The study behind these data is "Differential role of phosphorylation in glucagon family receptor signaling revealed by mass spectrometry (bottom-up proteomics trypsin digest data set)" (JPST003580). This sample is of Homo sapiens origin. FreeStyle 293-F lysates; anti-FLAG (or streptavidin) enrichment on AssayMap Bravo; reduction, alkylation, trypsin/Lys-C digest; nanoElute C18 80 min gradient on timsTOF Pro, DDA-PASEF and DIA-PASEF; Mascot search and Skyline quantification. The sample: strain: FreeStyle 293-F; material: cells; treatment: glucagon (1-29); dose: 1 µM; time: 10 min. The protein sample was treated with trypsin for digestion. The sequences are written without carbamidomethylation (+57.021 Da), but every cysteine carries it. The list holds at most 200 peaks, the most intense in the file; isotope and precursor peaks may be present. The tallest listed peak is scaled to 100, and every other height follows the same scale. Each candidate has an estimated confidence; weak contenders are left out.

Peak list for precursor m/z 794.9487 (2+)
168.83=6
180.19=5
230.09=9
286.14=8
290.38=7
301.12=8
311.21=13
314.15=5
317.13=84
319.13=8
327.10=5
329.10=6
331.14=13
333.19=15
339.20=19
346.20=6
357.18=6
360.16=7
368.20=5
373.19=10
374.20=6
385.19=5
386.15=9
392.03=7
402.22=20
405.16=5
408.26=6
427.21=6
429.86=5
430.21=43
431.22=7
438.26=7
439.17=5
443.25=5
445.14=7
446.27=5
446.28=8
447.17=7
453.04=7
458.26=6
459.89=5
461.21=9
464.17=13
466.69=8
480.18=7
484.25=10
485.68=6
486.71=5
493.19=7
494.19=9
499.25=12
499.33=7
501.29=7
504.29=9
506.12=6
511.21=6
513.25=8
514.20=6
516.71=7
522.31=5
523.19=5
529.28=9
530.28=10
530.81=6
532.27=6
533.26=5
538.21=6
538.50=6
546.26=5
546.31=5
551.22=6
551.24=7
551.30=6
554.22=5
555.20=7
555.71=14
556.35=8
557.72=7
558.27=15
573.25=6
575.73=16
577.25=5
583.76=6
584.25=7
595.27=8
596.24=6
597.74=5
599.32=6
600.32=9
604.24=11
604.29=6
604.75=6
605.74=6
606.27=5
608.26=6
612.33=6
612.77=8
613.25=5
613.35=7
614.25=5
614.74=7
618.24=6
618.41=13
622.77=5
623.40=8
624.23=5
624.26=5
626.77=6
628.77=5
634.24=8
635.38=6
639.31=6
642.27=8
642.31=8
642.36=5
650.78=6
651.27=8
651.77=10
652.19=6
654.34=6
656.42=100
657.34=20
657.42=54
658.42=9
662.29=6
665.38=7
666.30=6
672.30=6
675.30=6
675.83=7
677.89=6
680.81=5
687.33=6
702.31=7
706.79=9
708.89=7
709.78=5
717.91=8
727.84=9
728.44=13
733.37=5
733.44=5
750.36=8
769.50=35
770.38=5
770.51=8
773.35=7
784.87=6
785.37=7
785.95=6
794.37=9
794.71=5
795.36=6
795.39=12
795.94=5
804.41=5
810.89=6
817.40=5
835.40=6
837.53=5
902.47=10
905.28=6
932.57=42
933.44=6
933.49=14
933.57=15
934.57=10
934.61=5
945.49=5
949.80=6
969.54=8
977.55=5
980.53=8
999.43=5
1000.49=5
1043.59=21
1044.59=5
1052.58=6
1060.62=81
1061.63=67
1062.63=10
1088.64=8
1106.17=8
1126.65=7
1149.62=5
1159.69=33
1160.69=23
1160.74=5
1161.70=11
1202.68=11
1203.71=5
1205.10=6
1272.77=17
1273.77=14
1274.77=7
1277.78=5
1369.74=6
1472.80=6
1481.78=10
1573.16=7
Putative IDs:
  VGCLVQYLPLLWK (prob. 99%)
Modified residues: only the fixed ones | Chemical formula: C77H121N17O17S | Monoisotopic mass: 1587.8847 Da | Cleavages seen: 8 of 12 | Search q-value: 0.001 | Protein: Importin-11 (IPO11, Q9UI26) | Protein positions: 599-611 | Observed mass: 1587.883 Da | Specificity: one end was not made by the enzyme
Interpreted peaks: 317.13 b3, 331.14 internal-GCL, 333.19 y2, 373.19 internal-CLV, 430.21 b4, 431.22 b4+i, 446.28 y3, 458.26 y7-NH3²⁺, 501.29 a5, 529.28 b5, 530.81 y8²⁺, 656.42 y5, 657.34 b6, 657.42 y5+i, 658.42 y5+2i, 769.50 y6, 770.51 y6+i, 785.95 parent-H2O²⁺, 932.57 y7, 933.49 b8, 933.57 y7+i, 934.57 y7+2i, 1043.59 y8-NH3, 1044.59 y8-NH3+i, 1060.62 y8, 1061.63 y8+i, 1062.63 y8+2i, 1159.69 y9, 1160.69 y9+i, 1272.77 y10, 1273.77 y10+i, 1274.77 y10+2i, 1472.80 y12-NH3